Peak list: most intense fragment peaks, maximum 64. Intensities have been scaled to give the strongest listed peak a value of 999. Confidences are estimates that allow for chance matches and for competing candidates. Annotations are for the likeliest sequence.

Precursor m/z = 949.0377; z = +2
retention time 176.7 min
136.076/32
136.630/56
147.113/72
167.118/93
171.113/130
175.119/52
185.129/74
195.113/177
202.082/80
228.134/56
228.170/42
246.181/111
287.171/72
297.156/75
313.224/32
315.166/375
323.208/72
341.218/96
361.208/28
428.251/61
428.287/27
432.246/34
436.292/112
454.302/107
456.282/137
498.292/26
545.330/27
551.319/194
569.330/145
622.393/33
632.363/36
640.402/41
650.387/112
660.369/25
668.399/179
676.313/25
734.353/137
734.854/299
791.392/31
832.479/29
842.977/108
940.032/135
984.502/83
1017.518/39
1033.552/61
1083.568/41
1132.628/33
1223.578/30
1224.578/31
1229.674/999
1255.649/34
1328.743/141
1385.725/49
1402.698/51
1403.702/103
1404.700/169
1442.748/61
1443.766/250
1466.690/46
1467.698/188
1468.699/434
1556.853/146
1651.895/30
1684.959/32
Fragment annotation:
ion	m/z
y1 +K	147.113
y2 +V	246.181
y3 +D	361.208
y4 +A	432.246
y5 +L	545.330
y6 +S	632.363
y8 +SL	832.479
y10 +NS	1033.552
y11 +V	1132.628
y12 +P	1229.674
y13 +V	1328.743
y14 +D	1443.766
y15 +L	1556.853
y16 +K	1684.959
y16++	842.977
b3 +[Acetyl]-AVK	341.218
b4 +L	454.302
b5 +D	569.330
b6 +V	668.399
b16	1651.895
y2-H2O	228.170
b2-H2O	195.113
b3-H2O	323.208
b4-H2O	436.292
b5-H2O	551.319
b6-H2O	650.387
a2	185.129
a3	313.224
a6	640.402
precursor-H2O++	940.032
internal-NS	202.082
internal-VKLD	456.282
Rank 1: [Acetyl]-AVKLDVPVNSSLSLADVK
Chance of being right: 80%
Lower-ranked matches: another sequence or form - 20%

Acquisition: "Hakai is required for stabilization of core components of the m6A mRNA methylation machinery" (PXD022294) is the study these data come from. Sample: Drosophila melanogaster. Sample details: strain: S2R+; material: cells; genotype: control knockdown (lacZ dsRNA). Proteolysis was carried out with trypsin. For these measurements the instrument was Q Exactive Plus and fragmentation was done by HCD.